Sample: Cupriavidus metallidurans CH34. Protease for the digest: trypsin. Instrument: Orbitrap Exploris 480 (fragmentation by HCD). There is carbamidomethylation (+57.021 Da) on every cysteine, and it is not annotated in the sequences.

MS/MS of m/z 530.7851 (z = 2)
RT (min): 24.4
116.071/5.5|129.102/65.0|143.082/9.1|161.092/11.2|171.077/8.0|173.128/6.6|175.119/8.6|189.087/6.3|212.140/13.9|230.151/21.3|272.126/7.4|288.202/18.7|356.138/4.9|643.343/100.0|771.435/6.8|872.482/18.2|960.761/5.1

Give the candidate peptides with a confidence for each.
  STTKPEEIR, 99%

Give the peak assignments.
161.092 a2; 171.077 b2-18; 175.119 y1; 189.087 b2; 212.140 internal TK-18; 230.151 internal TK; 272.126 b3-18; 288.202 y2; 643.343 y5; 771.435 y6; 872.482 y7

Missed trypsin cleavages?
It has none.

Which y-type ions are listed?
y1, y2, y5, y6 and y7.